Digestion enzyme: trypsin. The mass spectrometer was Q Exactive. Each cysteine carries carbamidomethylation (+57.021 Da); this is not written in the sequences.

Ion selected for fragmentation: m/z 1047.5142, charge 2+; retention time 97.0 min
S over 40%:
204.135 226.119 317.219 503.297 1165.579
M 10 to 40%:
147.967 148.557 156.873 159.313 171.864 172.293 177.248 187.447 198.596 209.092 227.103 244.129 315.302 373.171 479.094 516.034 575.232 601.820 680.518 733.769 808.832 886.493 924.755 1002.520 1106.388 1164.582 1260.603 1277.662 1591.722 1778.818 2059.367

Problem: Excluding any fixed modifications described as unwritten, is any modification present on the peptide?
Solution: No, there is none to report.

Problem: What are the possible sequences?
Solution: DKESDELLYDVHFWIGK
Confidence: high, 99%

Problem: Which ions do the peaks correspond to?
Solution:
- y2+, 204.135
- b2-H2O+, 226.119
- b2-NH3+, 227.103
- b2+, 244.129
- y3+, 317.219
- b3+, 373.171
- y4+, 503.297
- b5+, 575.232
- y7+, 886.493
- y9+, 1164.582
- y10+, 1277.662
- b13+, 1591.722

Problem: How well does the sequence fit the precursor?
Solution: m/z (calc) = 1047.5126; error = +1.6 ppm.

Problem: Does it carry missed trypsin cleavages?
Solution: 1 left uncut: after K2.